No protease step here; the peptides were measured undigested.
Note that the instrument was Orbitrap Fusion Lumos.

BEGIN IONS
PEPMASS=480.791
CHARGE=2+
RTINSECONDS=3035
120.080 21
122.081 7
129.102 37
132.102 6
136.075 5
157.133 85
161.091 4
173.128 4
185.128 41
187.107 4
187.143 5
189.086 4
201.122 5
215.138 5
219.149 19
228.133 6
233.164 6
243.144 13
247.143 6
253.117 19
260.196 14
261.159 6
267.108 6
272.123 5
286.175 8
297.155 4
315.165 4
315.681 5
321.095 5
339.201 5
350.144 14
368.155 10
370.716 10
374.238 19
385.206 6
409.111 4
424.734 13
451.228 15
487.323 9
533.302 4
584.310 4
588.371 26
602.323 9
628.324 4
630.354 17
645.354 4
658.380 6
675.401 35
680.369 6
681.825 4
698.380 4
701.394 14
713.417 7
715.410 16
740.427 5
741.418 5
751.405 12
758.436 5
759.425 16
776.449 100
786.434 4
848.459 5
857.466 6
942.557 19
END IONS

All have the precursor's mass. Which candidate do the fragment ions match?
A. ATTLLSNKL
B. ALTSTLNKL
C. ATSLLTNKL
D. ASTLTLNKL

B
Matched b and y ions per candidate: 4 for A, 9 for B, 5 for C and 6 for D.

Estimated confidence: confident, 99%
Fragment ions:
y1+	132.102
a2+	157.133
internal TS-CO	161.091
b2+	185.128
internal LT-CO	187.143
internal TS	189.086
internal LT	215.138
internal LN	228.133
internal NK	243.144
y2+	260.196
b3+	286.175
y3+	374.238
y4+	487.323
y5+	588.371
y6-NH3+	658.380
y6+	675.401
y7-H2O+	758.436
y7-NH3+	759.425
y7+	776.449